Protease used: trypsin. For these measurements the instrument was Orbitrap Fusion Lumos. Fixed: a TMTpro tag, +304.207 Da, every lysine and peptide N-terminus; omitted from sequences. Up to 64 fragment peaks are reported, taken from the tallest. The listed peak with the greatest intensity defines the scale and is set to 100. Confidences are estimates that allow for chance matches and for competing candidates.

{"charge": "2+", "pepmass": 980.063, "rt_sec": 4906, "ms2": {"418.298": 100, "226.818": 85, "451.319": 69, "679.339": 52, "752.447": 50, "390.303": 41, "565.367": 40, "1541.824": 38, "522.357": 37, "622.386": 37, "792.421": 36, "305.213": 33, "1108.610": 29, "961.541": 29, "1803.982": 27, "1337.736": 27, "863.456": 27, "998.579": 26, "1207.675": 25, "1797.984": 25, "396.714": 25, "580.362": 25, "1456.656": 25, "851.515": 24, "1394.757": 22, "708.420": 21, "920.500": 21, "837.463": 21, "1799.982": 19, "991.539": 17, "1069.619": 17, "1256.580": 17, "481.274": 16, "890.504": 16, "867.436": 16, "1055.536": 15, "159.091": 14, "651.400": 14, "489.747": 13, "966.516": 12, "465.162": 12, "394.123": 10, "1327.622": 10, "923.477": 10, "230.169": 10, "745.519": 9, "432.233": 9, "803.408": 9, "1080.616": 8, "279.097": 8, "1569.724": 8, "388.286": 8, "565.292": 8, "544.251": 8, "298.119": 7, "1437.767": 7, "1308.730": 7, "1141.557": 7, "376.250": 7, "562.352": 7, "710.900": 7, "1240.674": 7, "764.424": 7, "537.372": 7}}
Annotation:
- 451.32: y1 +K
- 522.36: y2 +A
- 651.40: y3 +E
- 752.45: y4 +T
- 851.52: y5 +V
- 998.58: y6 +F
- 1069.62: y7 +A
- 1240.67: y9 +GN
- 1337.74: y10 +P
- 1394.76: y11 +G
- 1541.82: y12 +F
- 418.30: b1 +I
- 565.37: b2 +F
- 622.39: b3 +G
- 890.50: b6 +PGN
- 961.54: b7 +A
- 1108.61: b8 +F
- 1207.68: b9 +V
- 1308.73: b10 +T
- 1437.77: b11 +E
- 390.30: a1
- 537.37: a2
- 1080.62: a8
- 305.21: intact tag
Possible sequences:
* IFGPGNAFVTEAK 0.99
Modifications: only the fixed ones | Formula: C79[13C]14H145N17[15N]4O24 | Cleavages seen: 11 of 12 | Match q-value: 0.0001
Probably mixed in: EMNIADYDAELWQAM(ox)EQEK (3+, m/z 980.14): y2 580.36, b3 679.34, y3 708.42, b4 792.42, y4 837.46, b5 863.46, y6 1055.54, b7 1141.56, b8 1256.58, b9 1327.62, b10 1456.66